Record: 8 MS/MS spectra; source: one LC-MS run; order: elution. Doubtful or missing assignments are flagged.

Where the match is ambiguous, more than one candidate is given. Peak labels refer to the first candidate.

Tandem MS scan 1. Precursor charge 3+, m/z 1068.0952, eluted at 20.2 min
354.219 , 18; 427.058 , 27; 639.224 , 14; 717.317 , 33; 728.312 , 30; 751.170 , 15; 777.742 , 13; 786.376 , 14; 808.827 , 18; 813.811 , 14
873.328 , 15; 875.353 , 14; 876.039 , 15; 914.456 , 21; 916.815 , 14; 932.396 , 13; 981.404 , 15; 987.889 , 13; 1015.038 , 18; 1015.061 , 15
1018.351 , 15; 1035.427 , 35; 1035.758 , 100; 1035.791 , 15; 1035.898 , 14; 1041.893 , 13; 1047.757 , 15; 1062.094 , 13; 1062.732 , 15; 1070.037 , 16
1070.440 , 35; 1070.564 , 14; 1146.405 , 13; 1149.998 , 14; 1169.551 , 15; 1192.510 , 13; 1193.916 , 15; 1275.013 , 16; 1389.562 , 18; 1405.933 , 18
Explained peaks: {"y8": 914.456, "p-H3PO4(3+)": 1035.427, "p-H3PO4(3+) M+1": 1035.758, "p-H2O(3+)": 1062.094, "y11": 1169.551, "b12-H3PO4": 1389.562}
Peptide call: M[Oxidation]DKHEPHQDS[Phospho]GEEAEGC[Carbamidomethyl]PSAPEETPVDK
Confidence: less likely
Other candidates: M[Oxidation]DKHEPHQDSGEEAEGC[Carbamidomethyl]PS[Phospho]APEETPVDK (less likely)

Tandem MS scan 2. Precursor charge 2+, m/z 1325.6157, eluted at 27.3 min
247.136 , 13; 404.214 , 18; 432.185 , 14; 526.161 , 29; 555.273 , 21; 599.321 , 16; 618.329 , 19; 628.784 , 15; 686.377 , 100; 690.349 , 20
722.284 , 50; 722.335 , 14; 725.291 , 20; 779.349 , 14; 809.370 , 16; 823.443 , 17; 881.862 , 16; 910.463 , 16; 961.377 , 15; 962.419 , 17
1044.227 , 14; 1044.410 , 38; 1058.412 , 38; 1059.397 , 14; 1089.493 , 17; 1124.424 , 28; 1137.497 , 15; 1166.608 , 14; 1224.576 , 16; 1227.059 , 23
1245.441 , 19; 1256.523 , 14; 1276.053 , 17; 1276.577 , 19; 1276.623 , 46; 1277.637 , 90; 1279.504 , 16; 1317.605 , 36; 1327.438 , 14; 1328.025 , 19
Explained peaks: {"b4": 526.161, "y7": 686.377, "b6": 722.284, "y8": 823.443, "y9": 910.463, "b12": 1256.523, "p-H3PO4(2+)": 1276.623}
Peptide call: RS[Phospho]SDPVPGPPADTQPSASHPGGQSLK
Confidence: less likely
Other candidates: RSS[Phospho]DPVPGPPADTQPSASHPGGQSLK (less likely)

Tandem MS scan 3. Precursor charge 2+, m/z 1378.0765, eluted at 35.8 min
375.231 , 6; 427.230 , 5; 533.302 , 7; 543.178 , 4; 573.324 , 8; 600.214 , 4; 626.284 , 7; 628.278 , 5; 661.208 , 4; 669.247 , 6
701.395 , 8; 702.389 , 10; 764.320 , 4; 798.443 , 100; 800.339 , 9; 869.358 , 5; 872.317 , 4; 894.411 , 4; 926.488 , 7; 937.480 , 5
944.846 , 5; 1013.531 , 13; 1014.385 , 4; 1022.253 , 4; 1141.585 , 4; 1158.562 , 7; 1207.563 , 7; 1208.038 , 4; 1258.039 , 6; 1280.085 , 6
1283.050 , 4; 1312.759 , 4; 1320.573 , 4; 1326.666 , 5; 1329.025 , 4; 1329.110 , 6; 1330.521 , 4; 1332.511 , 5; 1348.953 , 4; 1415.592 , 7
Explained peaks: {"y3": 375.231, "y5": 533.302, "b7-H2O": 669.247, "y7": 701.395, "y8": 798.443, "b8": 800.339, "b9-H3PO4": 869.358, "y9": 926.488, "y10": 1013.531, "y11": 1141.585, "y24-H3PO4(2+)": 1207.563, "y23(2+)": 1208.038, "y25(2+)": 1320.573, "p-H3PO4(2+)": 1329.110, "b13-H3PO4": 1332.511}
Peptide call: DQPDGSSLS[Phospho]PAQS[Phospho]PSQSQPPAASSLR
Confidence: more likely than not
Other candidates: DQPDGSSLS[Phospho]PAQSPS[Phospho]QSQPPAASSLR (less likely); DQPDGSSLSPAQS[Phospho]PS[Phospho]QSQPPAASSLR (less likely)
From protein: Myosin phosphatase Rho-interacting protein (MPRIP, Q6WCQ1)

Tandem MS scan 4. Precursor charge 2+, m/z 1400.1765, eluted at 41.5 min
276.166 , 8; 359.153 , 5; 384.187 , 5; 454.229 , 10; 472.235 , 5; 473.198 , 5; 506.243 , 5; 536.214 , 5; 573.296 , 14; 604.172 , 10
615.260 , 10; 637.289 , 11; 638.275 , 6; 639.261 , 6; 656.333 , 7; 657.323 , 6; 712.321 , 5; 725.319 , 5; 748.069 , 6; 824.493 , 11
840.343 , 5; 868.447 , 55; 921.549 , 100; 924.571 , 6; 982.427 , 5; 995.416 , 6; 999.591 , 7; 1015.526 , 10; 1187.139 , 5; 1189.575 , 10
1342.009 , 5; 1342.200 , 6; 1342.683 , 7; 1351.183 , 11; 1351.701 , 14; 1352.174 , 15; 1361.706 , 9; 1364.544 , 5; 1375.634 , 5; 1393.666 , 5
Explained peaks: {"y2": 276.166, "b6-H2O": 639.261, "y7": 824.493, "b8-NH3": 840.343, "y8": 921.549, "p-H3PO4(2+)": 1351.183}
Peptide call: NQSPTEAEKPASSSLPSS[Phospho]PPPQLLTR
Confidence: about even
Other candidates: NQSPTEAEKPASSSLPS[Phospho]SPPPQLLTR (less likely)

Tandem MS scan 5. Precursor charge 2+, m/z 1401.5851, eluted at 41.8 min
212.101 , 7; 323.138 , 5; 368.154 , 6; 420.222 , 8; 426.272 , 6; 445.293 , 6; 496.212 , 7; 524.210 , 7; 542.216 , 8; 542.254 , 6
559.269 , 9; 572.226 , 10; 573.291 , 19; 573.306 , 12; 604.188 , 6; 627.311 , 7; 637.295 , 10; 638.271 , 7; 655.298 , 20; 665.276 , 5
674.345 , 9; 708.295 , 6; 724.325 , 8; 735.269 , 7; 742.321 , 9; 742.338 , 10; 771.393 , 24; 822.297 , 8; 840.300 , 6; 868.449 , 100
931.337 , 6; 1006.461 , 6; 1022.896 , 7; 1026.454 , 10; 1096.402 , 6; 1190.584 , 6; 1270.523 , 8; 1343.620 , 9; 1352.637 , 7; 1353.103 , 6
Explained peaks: {"b4-H3PO4": 368.154, "b6-H3PO4": 542.216, "PSSSLS internal": 559.269, "y5": 573.306, "b7-H3PO4": 655.298, "y6": 674.345, "b7-H2O": 735.269, "b8-H3PO4": 742.338, "y7": 771.393, "b8-H2O": 822.297, "b8": 840.300, "y8": 868.449}
Peptide call: NS[Phospho]PSSSLSPGSGGTDSDSSFPPTPTAER
Confidence: about even
Other candidates: NSPS[Phospho]SSLSPGSGGTDSDSSFPPTPTAER (less likely); NSPSS[Phospho]SLSPGSGGTDSDSSFPPTPTAER (less likely); NSPSSS[Phospho]LSPGSGGTDSDSSFPPTPTAER (less likely)

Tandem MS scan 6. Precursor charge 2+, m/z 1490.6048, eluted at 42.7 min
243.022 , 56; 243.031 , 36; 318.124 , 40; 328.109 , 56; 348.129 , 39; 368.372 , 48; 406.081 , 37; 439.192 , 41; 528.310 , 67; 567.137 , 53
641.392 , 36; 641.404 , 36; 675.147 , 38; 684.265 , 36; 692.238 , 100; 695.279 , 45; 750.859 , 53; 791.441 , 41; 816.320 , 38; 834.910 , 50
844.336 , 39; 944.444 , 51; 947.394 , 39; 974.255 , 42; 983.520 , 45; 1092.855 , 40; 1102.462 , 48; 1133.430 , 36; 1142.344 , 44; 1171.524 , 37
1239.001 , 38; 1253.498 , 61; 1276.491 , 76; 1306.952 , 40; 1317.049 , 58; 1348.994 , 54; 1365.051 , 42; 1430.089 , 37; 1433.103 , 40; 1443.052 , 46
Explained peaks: {"b3": 348.129, "y5": 528.310, "y6": 641.404, "b6": 692.238, "b12": 1276.491, "y24(2+)": 1317.049}
Peptide call: M[Oxidation]AESPC[Carbamidomethyl]SPSGQQPPS[Phospho]PPS[Phospho]PDELPANVK
Confidence: about even
Other candidates: none

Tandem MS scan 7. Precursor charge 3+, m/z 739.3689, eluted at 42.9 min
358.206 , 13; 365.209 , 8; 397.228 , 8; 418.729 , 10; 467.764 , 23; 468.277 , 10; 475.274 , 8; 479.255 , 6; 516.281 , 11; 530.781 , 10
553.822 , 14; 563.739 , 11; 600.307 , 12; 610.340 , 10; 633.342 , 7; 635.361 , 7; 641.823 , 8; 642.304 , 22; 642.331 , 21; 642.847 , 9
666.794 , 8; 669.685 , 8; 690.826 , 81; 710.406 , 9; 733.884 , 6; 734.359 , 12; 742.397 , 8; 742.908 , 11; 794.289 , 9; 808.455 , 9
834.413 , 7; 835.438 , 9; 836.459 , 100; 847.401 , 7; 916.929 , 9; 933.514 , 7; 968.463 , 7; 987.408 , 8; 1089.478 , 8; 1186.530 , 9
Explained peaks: {"b3": 358.206, "b8(2+)": 418.729, "PNPAV internal": 479.255, "y5": 635.361, "y11(2+)": 642.304, "y12(2+)": 690.826, "b15-H3PO4(2+)": 742.397, "b8": 836.459, "b9": 933.514, "y9": 1089.478, "y10": 1186.530}
Peptide call: TQKPNPAVPPPLSSS[Phospho]PLYSR
Confidence: about even
Other candidates: TQKPNPAVPPPLSSSPLY[Phospho]SR (less likely); TQKPNPAVPPPLSS[Phospho]SPLYSR (less likely); TQKPNPAVPPPLS[Phospho]SSPLYSR (less likely)
From protein: GATOR1 complex protein DEPDC5 (DEPDC5, O75140)

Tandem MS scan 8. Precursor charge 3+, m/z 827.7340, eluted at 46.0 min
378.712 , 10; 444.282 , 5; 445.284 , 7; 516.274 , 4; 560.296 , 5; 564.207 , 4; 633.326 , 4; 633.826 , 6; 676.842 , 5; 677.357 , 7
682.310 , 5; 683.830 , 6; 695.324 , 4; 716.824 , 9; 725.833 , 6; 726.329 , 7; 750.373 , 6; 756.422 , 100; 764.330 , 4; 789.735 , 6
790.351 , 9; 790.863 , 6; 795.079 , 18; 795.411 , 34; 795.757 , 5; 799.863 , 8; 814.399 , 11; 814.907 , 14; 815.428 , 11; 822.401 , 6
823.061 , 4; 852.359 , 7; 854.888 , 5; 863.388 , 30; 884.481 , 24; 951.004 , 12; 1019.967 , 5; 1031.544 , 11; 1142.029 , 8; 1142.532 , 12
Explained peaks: {"y7(2+)": 378.712, "y4": 444.282, "y9(2+)": 516.274, "b5-H2O": 564.207, "b13-H3PO4(2+)": 633.326, "b13-H3PO4(2+) M+1": 633.826, "b14-H3PO4(2+)": 676.842, "b13(2+)": 682.310, "b14-H2O(2+)": 716.824, "b14(2+)": 725.833, "b14(2+) M+1": 726.329, "b15-H3PO4(2+)": 750.373, "y7": 756.422, "b15-H2O(2+)": 790.351, "b15-NH3(2+)": 790.863, "p-H3PO4(3+)": 795.079, "p-H3PO4(3+) M+1": 795.411, "b16-H3PO4(2+)": 814.399, "b16-H3PO4(2+) M+1": 814.907, "y15(2+)": 815.428, "b8": 852.359, "b16-NH3(2+)": 854.888, "b16(2+)": 863.388, "y8": 884.481, "y9": 1031.544, "y21(2+)": 1142.029, "y21(2+) M+1": 1142.532}
Peptide call: VVS[Phospho]SEGGRPSVDLSFQPSQPLSK
Confidence: about even
Other candidates: VVSS[Phospho]EGGRPSVDLSFQPSQPLSK (about even)
From protein: Tuberin (TSC2, P49815)

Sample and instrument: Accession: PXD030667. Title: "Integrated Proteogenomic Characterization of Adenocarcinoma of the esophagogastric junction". Sample species: Homo sapiens. The proteins were cleaved with trypsin. Acquired on autoflex.